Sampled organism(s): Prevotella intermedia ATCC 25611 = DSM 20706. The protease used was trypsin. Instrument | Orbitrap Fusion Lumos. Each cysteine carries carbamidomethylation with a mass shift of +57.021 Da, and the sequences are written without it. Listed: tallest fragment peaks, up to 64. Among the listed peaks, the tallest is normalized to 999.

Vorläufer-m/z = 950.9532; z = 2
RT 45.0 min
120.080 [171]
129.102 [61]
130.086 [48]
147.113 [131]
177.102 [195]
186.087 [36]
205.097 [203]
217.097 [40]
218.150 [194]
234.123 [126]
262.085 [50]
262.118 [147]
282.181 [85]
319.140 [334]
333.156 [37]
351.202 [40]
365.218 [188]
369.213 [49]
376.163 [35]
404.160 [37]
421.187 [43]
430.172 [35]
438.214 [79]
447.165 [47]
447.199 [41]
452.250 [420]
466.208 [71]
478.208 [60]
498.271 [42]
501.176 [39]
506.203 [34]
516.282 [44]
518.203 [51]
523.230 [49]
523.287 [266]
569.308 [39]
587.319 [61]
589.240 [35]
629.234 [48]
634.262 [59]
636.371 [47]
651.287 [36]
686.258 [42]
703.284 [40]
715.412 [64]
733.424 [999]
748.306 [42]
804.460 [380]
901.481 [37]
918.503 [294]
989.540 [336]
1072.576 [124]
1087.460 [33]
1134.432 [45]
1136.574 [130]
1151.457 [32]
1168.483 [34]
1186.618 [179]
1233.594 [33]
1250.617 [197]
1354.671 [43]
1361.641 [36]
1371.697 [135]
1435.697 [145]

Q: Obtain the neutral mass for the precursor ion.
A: The value is 1899.892 Da, the product of (m/z − 1.00728) and 2.

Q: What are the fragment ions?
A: y1 +K = 147.113 | y2 +A = 218.150 | y3 +F = 365.218 | y4 +S = 452.250 | y5 +A = 523.287 | y6 +L = 636.371 | y7 +P = 733.424 | y8 +A = 804.460 | y9 +N = 918.503 | y10 +A = 989.540 | y11 +M(ox) = 1136.574 | y12 +N = 1250.617 | y14 +GQ = 1435.697 | b2 +GF = 205.097 | b3 +N = 319.140 | b4 +F = 466.208 | b5 +G = 523.230 | b6 +Q = 651.287 | b11 = 1168.483 | y1-H2O = 129.102 | y1-NH3 = 130.086 | y7-H2O = 715.412 | y9-NH3 = 901.481 | y11-CH4SO = 1072.576 | y12-CH4SO = 1186.618 | y12-NH3 = 1233.594 | y13-NH3 = 1361.641 | y14-CH4SO = 1371.697 | b5-NH3 = 506.203 | b6-NH3 = 634.262 | b7-NH3 = 748.306 | b11-NH3 = 1151.457 | a2 = 177.102 | a4 = 438.214 | internal GQ = 186.087 | internal FN-CO = 234.123 | internal NM(ox) = 262.085 | internal FN = 262.118 | internal APL = 282.181 | internal FGQ = 333.156 | internal PLAS = 369.213 | internal M(ox)ANA = 404.160 | internal GQNM(ox) = 447.165 | internal NFGQ = 447.199 | internal PLASF = 516.282 | internal PLASFA = 587.319 | immonium F = 120.080

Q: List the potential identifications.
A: GFNFGQNM(ox)ANAPLASFAK - 99%

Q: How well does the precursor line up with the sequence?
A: Calc. m/z 950.9542, error -1.0 ppm.

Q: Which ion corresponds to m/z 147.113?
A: What appears at m/z 147.113 is y1, namely the last residue (K), charge 1+.